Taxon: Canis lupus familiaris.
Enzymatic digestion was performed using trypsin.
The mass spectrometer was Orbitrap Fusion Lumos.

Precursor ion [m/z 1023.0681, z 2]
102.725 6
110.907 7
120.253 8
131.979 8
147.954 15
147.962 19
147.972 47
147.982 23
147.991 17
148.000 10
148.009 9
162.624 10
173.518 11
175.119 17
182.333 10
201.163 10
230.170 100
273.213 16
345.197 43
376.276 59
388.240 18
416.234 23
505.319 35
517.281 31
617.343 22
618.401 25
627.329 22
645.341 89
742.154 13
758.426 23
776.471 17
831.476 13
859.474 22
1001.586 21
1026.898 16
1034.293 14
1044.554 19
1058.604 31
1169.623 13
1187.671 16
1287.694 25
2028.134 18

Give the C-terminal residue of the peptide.
K, that is, lysine.

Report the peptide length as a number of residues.
15 residues.

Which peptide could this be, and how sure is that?
[TMT6plex]-DATQITQGPQSAIEK[TMT6plex]
Probability: 99%

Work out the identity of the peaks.
intact tag (230.17), b1 (345.20), y1 (376.28), a2 (388.24), b2 (416.23), y2 (505.32), b3 (517.28), a4 (617.34), y3 (618.40), b4-H2O (627.33), b4 (645.34), b5 (758.43), y5 (776.47), a6 (831.48), b6 (859.47), y7 (1001.59), b8 (1044.55), y8 (1058.60)

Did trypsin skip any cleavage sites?
Zero.

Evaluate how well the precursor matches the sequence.
The error is +0.5 ppm relative to the theoretical m/z of 1023.0676.

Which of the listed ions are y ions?
y1, y2, y3, y5, y7 and y8.